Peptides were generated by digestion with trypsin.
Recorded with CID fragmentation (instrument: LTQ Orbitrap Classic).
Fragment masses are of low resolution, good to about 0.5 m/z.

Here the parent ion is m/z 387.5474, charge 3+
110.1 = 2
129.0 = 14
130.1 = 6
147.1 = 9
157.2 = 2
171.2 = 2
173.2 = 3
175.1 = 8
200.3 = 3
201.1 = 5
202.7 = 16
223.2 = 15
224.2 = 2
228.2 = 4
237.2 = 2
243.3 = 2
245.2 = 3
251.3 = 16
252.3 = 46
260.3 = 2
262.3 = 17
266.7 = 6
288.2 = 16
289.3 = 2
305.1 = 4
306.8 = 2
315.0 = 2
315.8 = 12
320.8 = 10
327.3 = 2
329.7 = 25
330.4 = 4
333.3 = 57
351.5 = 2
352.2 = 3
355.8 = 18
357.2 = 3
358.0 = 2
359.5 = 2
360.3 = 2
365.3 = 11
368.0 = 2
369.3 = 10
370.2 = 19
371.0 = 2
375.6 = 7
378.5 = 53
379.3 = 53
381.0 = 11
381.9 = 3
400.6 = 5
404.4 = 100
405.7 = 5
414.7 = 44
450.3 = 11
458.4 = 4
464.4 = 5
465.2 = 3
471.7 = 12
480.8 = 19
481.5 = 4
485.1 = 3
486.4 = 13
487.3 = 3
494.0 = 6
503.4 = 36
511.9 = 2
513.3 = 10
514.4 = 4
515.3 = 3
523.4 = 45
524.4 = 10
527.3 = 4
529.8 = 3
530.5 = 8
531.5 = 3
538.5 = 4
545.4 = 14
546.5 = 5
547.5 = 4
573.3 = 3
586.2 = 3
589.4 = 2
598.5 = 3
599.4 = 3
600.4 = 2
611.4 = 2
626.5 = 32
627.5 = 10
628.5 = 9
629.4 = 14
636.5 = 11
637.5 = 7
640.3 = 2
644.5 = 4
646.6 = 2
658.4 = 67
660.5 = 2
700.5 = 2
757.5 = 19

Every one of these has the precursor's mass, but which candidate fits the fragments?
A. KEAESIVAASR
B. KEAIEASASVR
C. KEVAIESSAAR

Chosen: A (KEAESIVAASR). Matches (b and y ions) = 18 for A, 7 for B and 9 for C.

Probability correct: 99%
Fragment matches: 157.2 y1-H2O | 175.1 y1 | 202.7 y4(2+) | 252.3 y5(2+) | 262.3 y2 | 320.8 b6-H2O(2+) | 329.7 b6(2+) | 333.3 y3 | 370.2 b7-H2O(2+) | 404.4 y4 | 414.7 b8(2+) | 450.3 b9(2+) | 458.4 b4 | 486.4 y5-NH3 | 487.3 y5-NH3 13C | 503.4 y5 | 545.4 b5 | 546.5 b5 13C | 658.4 b6 | 757.5 b7